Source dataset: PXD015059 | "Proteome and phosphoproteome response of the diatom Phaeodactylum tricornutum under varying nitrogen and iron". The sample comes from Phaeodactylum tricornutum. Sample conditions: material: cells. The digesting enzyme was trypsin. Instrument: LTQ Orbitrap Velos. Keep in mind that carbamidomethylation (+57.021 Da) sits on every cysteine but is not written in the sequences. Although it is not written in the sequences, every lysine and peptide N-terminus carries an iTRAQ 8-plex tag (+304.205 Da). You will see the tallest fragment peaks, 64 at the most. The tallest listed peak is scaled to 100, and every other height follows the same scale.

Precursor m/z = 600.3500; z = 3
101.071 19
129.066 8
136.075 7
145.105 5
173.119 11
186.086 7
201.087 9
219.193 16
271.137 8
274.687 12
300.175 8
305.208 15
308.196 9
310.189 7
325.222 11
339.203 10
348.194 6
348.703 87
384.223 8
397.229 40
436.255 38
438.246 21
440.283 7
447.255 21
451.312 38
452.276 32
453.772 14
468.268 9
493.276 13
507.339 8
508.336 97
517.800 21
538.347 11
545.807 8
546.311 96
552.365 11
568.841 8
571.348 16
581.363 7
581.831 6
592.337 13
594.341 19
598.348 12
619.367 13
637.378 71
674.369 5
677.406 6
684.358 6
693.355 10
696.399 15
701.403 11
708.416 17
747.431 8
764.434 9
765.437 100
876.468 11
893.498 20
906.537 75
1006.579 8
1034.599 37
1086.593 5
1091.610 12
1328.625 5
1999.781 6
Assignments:
* 451.312 = y1 +K
* 508.336 = y2 +G
* 637.378 = y3 +E
* 708.416 = y4 +A
* 765.437 = y5 +G
* 893.498 = y6 +Q
* 447.255 = y6 2+
* 1006.579 = y7 +L
* 674.369 = y10 2+ +FPP
* 452.276 = b1 +F
* 696.399 = b3 +FP
* 906.537 = b5 +PL
* 1034.599 = b6 +Q
* 1091.610 = b7 +G
* 619.367 = y3-H2O
* 310.189 = y3-H2O 2+
* 747.431 = y5-H2O
* 876.468 = y6-NH3
* 438.246 = y6-H2O 2+
* 1086.593 = y8-NH3
* 592.337 = y9-NH3 2+
* 571.348 = a2
* 594.341 = precursor-H2O 3+
* 129.066 = int GA
* 186.086 = int QG
* 201.087 = int AE
* 308.196 = int PPL
* 339.203 = int PLQ
* 436.255 = int PPLQ
* 493.276 = int PPLQG
* 101.071 = imm. Q
ID: FFPPLQGAEGK
Estimated confidence: 0.99
Matched intensity: 61%
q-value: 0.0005
Protein: Tryptophan--tRNA ligase, cytoplasmic (PTTT1_LOCUS34907, A0A8J9TH53)
Protein positions: 270-280
Neutral mass: 1798.028 Da